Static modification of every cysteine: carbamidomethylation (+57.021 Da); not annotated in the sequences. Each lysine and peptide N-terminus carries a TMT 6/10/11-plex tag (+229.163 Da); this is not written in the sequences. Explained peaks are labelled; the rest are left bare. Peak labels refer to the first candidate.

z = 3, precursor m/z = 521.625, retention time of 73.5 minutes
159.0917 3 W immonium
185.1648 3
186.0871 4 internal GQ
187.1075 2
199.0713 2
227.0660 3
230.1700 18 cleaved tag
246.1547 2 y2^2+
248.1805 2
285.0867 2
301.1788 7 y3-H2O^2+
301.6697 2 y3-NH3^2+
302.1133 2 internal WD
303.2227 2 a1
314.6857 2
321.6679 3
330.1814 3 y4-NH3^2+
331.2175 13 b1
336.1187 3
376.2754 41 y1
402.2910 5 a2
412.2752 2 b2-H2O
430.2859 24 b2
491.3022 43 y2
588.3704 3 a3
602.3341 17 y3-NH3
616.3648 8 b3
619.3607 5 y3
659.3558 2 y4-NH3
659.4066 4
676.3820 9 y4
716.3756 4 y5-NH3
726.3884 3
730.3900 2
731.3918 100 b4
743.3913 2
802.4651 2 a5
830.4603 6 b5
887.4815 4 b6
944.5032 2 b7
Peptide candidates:
1. TVWDVGGQDK (prob. 99%)
Modified residues: only the fixed ones | Molecular formula: C64[13C]8H113N15[15N]2O21 | Bond coverage: 9 of 9 | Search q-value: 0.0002 | Precursor neutral mass: 1561.853 Da | Specificity: one end was not made by the enzyme | Order not shown by the fragments: none

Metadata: The sample was obtained from Mus musculus. Sample conditions: material: jejunal tissue. Protease for the digest: trypsin. Run on Orbitrap Fusion Lumos, fragmented with HCD.